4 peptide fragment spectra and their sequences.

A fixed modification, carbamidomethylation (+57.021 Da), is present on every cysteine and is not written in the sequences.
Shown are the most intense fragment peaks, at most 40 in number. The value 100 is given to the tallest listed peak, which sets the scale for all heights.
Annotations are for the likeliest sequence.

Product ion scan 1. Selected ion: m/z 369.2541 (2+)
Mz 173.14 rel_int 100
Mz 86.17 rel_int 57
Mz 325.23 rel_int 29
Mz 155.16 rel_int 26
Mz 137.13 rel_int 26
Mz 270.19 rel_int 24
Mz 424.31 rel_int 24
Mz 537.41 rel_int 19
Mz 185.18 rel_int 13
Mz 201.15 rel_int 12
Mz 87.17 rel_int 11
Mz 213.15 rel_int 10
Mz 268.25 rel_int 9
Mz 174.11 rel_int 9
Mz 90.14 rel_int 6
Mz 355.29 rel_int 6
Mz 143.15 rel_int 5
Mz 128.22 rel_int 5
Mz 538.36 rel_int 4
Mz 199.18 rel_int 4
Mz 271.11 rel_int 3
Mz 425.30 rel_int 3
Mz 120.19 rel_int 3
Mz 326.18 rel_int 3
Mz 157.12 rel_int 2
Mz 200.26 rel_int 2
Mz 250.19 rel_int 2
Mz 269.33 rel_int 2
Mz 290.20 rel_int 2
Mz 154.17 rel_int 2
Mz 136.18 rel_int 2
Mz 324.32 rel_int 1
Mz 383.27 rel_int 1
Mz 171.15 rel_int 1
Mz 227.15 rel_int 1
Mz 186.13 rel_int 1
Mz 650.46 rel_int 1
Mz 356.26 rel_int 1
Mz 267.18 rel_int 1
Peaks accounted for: 155.16 y1 | 268.25 y2 | 325.23 y3 | 424.31 y4 | 213.15 y4++ | 537.41 y5 | 201.15 b2 | 137.13 y1-H2O | 173.14 a2 | 86.17 immonium L/I | 425.30 y4 isotope | 538.36 y5 isotope
Sequence: SLIVGLK(+8)
Assignment confidence: 99%
Formula: C28[13C]6H64N6[15N]2O9

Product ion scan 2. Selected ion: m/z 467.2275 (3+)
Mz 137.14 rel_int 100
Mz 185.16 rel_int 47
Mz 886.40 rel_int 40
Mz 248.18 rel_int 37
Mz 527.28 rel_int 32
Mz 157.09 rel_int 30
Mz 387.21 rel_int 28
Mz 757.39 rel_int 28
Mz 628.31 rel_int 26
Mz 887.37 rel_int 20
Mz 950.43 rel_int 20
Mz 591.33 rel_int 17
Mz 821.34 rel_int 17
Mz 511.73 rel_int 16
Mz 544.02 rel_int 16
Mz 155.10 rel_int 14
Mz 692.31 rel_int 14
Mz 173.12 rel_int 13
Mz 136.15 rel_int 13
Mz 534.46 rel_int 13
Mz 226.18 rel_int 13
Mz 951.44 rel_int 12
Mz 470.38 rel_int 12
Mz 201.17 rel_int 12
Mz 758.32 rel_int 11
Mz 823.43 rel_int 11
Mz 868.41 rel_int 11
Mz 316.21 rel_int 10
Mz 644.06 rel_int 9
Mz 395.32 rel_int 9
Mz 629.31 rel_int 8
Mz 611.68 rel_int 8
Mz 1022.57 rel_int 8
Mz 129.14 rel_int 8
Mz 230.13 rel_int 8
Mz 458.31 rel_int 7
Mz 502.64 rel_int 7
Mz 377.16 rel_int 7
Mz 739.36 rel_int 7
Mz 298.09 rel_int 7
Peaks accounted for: 316.21 y2 | 387.21 y3 | 591.33 y5 | 692.31 y6 | 821.34 y7 | 950.43 y8 | 544.02 y9++ | 644.06 y11++ | 298.09 y2-H2O | 157.09 a2 | 185.16 y1 or b2 | 951.44 y8 isotope
Sequence: LAEK(+8)EETGM(ox)AMR(+10)
Assignment confidence: 99%
Formula: C43[13C]12H96N10[15N]6O21S2

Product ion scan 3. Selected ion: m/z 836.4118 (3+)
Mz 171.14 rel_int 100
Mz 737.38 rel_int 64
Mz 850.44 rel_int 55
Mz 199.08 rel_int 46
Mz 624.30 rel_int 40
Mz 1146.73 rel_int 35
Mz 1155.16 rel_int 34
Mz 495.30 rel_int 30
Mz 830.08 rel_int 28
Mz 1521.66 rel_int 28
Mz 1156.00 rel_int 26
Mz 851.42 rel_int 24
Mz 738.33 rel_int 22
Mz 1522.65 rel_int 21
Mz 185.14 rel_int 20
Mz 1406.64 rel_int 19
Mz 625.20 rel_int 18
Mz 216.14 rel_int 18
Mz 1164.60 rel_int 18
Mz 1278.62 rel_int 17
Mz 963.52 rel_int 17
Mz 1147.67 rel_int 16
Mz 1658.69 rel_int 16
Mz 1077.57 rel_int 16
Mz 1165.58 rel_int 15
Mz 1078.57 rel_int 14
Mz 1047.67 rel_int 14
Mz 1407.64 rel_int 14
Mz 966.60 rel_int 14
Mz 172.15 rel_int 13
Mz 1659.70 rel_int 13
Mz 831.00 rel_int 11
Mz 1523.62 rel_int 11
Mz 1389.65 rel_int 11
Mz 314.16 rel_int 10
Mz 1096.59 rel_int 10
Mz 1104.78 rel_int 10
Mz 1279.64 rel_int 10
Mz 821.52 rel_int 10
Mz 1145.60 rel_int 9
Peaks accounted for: 185.14 y1 | 495.30 y3 | 624.30 y4 | 737.38 y5 | 850.44 y6 | 963.52 y7 | 1077.57 y8 | 1164.60 y9 | 1278.62 y10 | 1406.64 y11 | 1521.66 y12 | 1658.69 y13 | 830.08 y13++ | 1047.67 y17++ | 1104.78 y18++ | 1155.16 y19++ | 199.08 b2 | 314.16 y2-H2O | 1389.65 y11-NH3 | 171.14 a2 | 625.20 y4 isotope | 738.33 y5 isotope | 851.42 y6 isotope | 1165.58 y9 isotope | 1279.64 y10 isotope | 1407.64 y11 isotope | 1522.65 y12 isotope | 1659.70 y13 isotope
Sequence: VVTNYNSAHDQNSNLLIEYFR(+10)
Assignment confidence: 99%
Formula: C104[13C]6H165N27[15N]4O36

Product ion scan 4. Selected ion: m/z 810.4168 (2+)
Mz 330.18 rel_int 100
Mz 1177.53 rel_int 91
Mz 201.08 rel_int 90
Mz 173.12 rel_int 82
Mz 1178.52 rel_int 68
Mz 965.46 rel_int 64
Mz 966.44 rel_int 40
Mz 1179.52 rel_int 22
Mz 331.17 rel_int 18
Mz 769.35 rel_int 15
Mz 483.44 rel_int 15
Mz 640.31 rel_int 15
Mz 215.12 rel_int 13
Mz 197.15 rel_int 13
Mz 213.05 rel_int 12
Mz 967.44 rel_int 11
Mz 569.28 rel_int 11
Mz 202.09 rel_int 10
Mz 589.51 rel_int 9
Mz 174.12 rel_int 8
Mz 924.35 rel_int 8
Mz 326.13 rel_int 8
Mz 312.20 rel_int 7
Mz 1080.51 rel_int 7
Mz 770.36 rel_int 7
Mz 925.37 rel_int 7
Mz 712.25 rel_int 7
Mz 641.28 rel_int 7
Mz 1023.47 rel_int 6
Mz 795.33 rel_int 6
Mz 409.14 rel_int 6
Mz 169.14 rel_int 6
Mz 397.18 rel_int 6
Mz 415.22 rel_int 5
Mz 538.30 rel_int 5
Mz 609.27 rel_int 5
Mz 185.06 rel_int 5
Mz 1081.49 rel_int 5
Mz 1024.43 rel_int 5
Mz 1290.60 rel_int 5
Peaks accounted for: 569.28 y5 | 640.31 y6 | 769.35 y7 | 965.46 y9 | 483.44 y9++ | 1177.53 y11 | 589.51 y11++ | 1290.60 y12 | 201.08 b2 | 330.18 b3 | 312.20 b3-H2O | 173.12 a2 | 415.22 a4 | 1023.47 a10 | 641.28 y6 isotope | 770.36 y7 isotope | 966.44 y9 isotope | 1178.52 y11 isotope
Sequence: TVEIPDPVEAGEEVK(+8)
Assignment confidence: 99%
Formula: C64[13C]6H114N14[15N]2O27

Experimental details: The sample was sourced from Homo sapiens. Measured on Orbitrap Fusion. Fragment m/z values are accurate only to about 0.5.